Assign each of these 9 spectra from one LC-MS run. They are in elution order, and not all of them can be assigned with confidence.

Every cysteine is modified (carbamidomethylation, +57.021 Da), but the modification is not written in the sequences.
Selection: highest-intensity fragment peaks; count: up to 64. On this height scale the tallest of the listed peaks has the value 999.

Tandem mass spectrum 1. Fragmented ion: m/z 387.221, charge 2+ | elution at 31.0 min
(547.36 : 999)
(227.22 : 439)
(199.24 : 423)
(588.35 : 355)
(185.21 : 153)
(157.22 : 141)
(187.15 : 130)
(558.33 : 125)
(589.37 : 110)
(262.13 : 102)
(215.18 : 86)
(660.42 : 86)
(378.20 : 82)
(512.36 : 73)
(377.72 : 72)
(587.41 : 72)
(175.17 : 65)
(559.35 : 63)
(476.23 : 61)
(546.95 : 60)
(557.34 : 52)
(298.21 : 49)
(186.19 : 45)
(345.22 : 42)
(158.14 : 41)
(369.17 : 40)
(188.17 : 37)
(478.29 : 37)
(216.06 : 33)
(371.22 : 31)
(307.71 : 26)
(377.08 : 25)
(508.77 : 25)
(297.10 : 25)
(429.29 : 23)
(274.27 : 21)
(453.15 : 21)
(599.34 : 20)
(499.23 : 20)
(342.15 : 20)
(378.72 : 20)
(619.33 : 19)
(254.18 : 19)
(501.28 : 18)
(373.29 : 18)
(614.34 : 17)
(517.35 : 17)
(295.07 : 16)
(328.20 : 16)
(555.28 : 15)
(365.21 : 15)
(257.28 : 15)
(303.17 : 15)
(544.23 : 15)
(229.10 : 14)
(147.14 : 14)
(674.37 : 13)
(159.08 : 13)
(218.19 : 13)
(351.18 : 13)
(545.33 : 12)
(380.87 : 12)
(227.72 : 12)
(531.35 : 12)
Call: ILAVDDK, strong, 90%
Calculated mass: 772.4331 Da; Bonds covered: 5 of 6; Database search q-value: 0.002; Protein's organism: Prymnesium parvum
Fragment matches: 262.13 [y2], 377.08 [y3], 476.23 [y4], 547.36 [y5], 274.27 [y5 2+], 660.42 [y6], 227.22 [b2], 298.21 [b3], 512.36 [b5], 199.24 [a2], 599.34 [a6], 378.20 [p-H2O 2+]

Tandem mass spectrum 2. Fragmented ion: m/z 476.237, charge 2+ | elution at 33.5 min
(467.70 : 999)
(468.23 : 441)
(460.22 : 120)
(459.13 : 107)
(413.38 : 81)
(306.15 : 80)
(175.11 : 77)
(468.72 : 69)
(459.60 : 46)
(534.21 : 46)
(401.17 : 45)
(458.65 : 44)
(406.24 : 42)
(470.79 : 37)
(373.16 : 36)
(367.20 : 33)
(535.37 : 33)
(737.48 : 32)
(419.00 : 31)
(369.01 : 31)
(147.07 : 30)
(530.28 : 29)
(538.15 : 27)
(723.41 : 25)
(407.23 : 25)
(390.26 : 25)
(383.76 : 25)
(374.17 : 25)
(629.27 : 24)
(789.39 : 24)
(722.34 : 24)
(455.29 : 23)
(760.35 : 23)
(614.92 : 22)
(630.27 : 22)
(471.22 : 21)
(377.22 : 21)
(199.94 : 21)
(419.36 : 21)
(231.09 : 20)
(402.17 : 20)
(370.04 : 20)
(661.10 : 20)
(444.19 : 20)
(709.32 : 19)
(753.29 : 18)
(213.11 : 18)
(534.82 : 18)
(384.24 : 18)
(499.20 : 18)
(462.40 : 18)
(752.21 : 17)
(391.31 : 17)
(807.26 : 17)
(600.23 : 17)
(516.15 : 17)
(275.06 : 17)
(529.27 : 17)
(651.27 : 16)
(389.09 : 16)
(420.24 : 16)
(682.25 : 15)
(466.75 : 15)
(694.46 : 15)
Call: none found

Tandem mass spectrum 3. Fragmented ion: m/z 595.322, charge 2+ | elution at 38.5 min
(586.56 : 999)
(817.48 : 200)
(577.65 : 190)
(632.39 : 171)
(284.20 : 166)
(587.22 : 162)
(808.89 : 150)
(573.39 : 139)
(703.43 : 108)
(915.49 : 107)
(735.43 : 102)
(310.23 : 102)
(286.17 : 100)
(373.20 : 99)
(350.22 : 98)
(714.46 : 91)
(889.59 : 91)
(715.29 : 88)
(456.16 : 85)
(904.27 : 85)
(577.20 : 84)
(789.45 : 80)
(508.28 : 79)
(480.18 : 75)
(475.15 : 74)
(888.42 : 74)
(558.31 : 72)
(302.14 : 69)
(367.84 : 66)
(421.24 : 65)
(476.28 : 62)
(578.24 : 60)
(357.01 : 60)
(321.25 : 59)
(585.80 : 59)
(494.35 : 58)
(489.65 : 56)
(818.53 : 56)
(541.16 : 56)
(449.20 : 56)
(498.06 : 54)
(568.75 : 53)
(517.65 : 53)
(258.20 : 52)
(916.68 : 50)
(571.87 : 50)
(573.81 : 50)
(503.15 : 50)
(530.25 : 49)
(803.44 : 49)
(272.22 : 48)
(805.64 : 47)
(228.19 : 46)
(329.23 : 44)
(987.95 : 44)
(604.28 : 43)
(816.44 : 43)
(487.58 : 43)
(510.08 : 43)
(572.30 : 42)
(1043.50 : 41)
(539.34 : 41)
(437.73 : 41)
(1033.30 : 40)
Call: TTVANAPTLSSK, strong, 95%
Calculated mass: 1188.6350 Da; Bonds covered: 6 of 11; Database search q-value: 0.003; Protein's organism: Prymnesium parvum
Fragment matches: 321.25 [y3], 632.39 [y6], 703.43 [y7], 817.48 [y8], 888.42 [y9], 302.14 [b3], 373.20 [b4], 558.31 [b6], 1043.50 [b11], 284.20 [b3-H2O], 586.56 [p-H2O 2+], 587.22 [p-NH3 2+], 818.53 [y8 13C]

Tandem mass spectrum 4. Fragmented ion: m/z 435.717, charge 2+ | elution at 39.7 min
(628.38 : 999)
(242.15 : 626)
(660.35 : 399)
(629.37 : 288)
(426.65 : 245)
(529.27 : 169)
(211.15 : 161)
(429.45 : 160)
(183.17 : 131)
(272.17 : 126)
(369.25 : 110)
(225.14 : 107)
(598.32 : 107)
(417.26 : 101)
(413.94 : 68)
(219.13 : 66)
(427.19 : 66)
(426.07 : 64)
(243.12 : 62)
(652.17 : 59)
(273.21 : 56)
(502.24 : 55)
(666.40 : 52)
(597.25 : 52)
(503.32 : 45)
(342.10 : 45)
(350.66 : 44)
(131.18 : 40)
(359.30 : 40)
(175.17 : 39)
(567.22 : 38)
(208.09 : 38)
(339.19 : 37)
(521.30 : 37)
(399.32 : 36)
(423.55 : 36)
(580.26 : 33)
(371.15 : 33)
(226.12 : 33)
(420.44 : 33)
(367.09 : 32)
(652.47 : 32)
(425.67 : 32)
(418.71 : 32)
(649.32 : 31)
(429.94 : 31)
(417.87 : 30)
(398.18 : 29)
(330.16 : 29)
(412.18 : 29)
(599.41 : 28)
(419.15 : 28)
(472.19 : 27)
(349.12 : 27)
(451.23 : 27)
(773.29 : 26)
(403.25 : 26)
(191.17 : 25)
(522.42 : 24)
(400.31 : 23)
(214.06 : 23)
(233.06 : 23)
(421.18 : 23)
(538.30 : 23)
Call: unassigned

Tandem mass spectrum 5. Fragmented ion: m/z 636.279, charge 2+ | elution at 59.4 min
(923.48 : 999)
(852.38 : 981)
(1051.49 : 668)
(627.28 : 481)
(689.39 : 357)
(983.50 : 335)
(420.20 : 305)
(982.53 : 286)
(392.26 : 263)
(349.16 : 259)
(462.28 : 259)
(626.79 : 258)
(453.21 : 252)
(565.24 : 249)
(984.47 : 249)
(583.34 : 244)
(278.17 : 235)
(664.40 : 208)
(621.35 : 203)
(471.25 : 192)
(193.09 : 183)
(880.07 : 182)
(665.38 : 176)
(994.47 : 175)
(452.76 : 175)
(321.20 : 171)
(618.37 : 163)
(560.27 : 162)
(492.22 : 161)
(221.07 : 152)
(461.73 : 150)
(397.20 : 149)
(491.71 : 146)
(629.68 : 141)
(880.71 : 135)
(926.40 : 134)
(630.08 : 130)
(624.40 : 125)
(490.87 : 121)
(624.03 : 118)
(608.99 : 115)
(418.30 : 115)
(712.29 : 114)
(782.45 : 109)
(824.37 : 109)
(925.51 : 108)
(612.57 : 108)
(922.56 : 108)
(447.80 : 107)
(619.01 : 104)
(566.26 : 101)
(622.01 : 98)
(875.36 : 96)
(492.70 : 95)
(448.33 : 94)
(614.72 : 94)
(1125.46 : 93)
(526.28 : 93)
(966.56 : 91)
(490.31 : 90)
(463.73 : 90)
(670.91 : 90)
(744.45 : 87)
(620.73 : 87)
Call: unassigned

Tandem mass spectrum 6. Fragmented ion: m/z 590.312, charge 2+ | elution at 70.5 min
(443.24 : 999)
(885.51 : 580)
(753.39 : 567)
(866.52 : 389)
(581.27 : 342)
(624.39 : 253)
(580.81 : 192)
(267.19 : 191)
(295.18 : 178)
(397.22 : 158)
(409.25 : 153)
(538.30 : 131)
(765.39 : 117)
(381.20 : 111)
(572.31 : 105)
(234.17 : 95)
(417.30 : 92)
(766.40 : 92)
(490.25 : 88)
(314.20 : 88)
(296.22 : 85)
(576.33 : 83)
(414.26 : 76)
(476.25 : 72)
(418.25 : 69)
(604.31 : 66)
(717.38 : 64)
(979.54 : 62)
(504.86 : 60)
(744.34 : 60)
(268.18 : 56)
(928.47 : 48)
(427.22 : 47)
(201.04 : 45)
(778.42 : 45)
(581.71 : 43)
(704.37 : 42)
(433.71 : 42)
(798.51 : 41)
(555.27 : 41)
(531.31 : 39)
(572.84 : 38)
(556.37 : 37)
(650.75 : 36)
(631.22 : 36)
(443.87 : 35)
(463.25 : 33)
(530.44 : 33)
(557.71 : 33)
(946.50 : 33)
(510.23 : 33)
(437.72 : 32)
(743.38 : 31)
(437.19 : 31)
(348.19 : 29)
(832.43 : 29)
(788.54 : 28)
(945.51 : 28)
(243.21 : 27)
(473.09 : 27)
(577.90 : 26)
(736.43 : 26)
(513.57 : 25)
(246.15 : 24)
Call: EAIIENIYSK, strong, 90%
Calculated mass: 1178.6183 Da; Bonds covered: 7 of 9
Fragment matches: 234.17 [y2], 397.22 [y3], 510.23 [y4], 624.39 [y5], 753.39 [y6], 866.52 [y7], 979.54 [y8], 490.25 [y8 2+], 201.04 [b2], 314.20 [b3], 427.22 [b4], 556.37 [b5], 946.50 [b8], 736.43 [y6-NH3], 409.25 [b4-H2O], 538.30 [b5-H2O], 765.39 [b7-H2O], 928.47 [b8-H2O], 581.27 [p-H2O 2+]

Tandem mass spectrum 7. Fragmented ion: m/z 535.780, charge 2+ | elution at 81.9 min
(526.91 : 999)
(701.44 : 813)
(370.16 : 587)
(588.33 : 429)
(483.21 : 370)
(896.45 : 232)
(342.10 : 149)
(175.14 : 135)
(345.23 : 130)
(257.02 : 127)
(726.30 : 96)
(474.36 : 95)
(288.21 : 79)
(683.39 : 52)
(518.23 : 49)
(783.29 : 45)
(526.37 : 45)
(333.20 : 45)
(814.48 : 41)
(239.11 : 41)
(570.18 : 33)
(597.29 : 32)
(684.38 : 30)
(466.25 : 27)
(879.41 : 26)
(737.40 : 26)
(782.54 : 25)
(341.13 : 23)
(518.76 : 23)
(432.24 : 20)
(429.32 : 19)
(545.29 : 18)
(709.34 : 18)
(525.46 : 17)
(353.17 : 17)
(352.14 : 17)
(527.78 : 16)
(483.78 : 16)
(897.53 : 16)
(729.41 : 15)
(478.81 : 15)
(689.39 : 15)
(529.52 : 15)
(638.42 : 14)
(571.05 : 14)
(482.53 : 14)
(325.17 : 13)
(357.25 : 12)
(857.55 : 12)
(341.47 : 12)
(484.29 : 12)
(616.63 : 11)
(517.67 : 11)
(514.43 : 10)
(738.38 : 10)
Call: QPAAASAEGLR, moderate, 65%; alternatively other, very weak, 35%
Fragment matches: 175.14 [y1], 288.21 [y2], 345.23 [y3], 474.36 [y4], 526.37 [b6], 597.29 [b7], 726.30 [b8], 783.29 [b9], 896.45 [b10], 879.41 [b10-NH3], 526.91 [p-H2O 2+], 897.53 [b10 13C]

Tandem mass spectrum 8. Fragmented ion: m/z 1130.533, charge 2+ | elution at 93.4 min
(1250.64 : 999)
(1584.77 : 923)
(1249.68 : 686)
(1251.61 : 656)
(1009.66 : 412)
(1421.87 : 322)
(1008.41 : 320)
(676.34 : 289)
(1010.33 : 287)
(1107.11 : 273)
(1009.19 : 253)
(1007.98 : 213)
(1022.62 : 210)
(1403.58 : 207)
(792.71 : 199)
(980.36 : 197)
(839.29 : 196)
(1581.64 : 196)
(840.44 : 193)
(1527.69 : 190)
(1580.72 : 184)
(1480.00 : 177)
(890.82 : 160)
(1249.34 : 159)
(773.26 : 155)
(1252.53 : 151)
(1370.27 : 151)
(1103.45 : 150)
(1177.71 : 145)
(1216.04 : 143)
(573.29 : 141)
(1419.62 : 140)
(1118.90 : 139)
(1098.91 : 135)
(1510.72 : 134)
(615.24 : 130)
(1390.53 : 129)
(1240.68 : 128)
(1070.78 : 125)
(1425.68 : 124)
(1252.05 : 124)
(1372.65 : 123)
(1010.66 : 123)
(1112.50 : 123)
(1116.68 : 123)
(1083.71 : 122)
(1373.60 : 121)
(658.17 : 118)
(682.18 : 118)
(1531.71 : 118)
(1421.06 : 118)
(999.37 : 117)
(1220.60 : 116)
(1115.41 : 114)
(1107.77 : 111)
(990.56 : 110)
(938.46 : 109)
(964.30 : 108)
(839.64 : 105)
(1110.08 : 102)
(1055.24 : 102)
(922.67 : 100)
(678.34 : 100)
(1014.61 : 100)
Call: no peptide assigned

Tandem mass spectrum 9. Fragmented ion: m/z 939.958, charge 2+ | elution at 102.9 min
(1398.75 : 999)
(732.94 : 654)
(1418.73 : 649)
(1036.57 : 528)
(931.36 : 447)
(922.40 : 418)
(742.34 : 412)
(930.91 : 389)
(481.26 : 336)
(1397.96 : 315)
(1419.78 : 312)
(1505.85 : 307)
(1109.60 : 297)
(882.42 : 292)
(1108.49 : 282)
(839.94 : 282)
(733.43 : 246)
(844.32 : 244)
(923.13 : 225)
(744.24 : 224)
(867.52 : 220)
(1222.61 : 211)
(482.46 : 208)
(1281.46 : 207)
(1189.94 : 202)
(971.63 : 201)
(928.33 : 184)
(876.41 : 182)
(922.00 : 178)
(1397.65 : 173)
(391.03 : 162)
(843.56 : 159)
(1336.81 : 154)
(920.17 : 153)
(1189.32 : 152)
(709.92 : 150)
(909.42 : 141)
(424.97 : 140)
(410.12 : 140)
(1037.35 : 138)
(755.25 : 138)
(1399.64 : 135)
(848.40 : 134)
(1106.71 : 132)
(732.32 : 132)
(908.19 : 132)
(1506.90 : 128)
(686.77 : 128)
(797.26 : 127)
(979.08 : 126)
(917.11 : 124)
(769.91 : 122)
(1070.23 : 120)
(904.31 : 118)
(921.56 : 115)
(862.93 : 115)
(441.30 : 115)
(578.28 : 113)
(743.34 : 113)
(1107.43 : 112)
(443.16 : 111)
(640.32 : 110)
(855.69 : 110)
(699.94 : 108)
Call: no reliable match

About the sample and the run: This sample is of Prymnesium parvum origin. Experimental condition: strain: 12B1; material: lyophilized cell pellet; extract: tryptic peptides (urea/SDS lysate). Digestion: trypsin. The spectra come from Orbitrap Fusion, and fragmentation was by CID. Expect fragment mass errors of up to 0.5 m/z.